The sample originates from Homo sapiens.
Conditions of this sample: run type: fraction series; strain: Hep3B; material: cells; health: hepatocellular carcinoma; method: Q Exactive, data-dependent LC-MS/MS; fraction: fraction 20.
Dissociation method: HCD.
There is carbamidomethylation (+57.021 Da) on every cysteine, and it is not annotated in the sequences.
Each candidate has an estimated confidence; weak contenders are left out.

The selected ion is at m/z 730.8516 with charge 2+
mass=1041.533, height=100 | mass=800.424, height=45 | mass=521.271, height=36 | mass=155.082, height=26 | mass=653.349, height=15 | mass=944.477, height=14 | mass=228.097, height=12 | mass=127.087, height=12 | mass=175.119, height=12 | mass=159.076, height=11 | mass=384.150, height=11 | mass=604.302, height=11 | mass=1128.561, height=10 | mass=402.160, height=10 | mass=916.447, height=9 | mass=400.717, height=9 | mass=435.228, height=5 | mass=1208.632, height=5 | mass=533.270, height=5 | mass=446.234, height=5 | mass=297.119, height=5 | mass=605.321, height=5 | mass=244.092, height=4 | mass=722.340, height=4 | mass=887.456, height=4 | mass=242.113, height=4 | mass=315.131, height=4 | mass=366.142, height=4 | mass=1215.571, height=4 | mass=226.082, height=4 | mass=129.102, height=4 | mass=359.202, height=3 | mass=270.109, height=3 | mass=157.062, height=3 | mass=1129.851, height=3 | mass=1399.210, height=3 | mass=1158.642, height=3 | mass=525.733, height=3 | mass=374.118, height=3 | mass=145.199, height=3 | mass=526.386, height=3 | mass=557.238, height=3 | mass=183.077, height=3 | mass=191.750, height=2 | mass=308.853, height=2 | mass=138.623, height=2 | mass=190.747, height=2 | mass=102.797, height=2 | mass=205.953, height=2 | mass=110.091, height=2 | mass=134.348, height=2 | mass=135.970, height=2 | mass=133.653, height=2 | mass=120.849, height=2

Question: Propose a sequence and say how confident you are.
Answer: {"ASSSSPGSPVASSPSR": "99%"}

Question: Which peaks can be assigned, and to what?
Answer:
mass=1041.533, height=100 y11 | mass=800.424, height=45 y8 | mass=521.271, height=36 y11++ | mass=155.082, height=26 int. PG | mass=653.349, height=15 ? | mass=944.477, height=14 y10 | mass=228.097, height=12 b3-H2O | mass=127.087, height=12 int. PG-CO | mass=175.119, height=12 y1 | mass=159.076, height=11 b2 | mass=384.150, height=11 ? | mass=604.302, height=11 y6 | mass=1128.561, height=10 y12 | mass=402.160, height=10 b5-H2O | mass=916.447, height=9 ? | mass=400.717, height=9 y8++ | mass=435.228, height=5 y9-H2O++ | mass=1208.632, height=5 ? | mass=533.270, height=5 y5 | mass=446.234, height=5 y4 | mass=297.119, height=5 ? | mass=605.321, height=5 ? | mass=244.092, height=4 ? | mass=722.340, height=4 prec-NH3++ | mass=887.456, height=4 y9 | mass=242.113, height=4 int. SPG | mass=315.131, height=4 b4-H2O | mass=366.142, height=4 ? | mass=1215.571, height=4 ? | mass=226.082, height=4 ? | mass=129.102, height=4 ? | mass=359.202, height=3 y3 | mass=270.109, height=3 ? | mass=157.062, height=3 ? | mass=1129.851, height=3 ? | mass=1399.210, height=3 ? | mass=1158.642, height=3 ? | mass=525.733, height=3 ? | mass=374.118, height=3 ? | mass=145.199, height=3 ? | mass=526.386, height=3 ? | mass=557.238, height=3 ? | mass=183.077, height=3 ? | mass=191.750, height=2 ? | mass=308.853, height=2 ? | mass=138.623, height=2 ? | mass=190.747, height=2 ? | mass=102.797, height=2 ? | mass=205.953, height=2 ? | mass=110.091, height=2 ? | mass=134.348, height=2 ? | mass=135.970, height=2 ? | mass=133.653, height=2 ? | mass=120.849, height=2 ?

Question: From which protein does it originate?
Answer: Golgi-specific brefeldin A-resistance guanine nucleotide exchange factor 1 (GBF1, Q92538), residues 1778 to 1793.